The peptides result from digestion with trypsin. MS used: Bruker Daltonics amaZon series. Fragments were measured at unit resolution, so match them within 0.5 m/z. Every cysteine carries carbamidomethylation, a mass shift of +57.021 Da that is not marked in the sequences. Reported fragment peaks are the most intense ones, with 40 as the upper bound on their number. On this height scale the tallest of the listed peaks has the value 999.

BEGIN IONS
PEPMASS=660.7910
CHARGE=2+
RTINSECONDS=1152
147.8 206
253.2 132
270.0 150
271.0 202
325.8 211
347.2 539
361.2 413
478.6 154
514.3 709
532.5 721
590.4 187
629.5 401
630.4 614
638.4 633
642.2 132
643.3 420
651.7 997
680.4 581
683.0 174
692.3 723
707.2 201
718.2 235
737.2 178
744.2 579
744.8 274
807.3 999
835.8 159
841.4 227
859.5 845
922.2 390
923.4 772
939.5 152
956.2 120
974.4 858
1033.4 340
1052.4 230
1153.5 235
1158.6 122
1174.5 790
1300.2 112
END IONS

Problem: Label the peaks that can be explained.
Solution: [(807.3, "y7"), (651.7, "precursor-H2O^2+"), (974.4, "b8"), (859.5, "b7"), (1174.5, "b10"), (692.3, "y6"), (514.3, "b4"), (744.2, "b6"), (347.2, "y3"), (922.2, "y8"), (841.4, "b7-H2O"), (253.2, "b2-NH3")]

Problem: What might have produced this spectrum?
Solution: LREDDDDDAEK (confidence 99%)

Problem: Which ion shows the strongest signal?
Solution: m/z 807.3, ion y7, the last 7 residues (DDDDAEK), charge 1+.

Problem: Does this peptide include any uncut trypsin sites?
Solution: 1, located after R2.

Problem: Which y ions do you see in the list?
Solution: y3, y6, y7 and y8.

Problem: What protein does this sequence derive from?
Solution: Small ribosomal subunit protein bS1 (dnm_076230, A0A975BTX8), residues 600 to 610.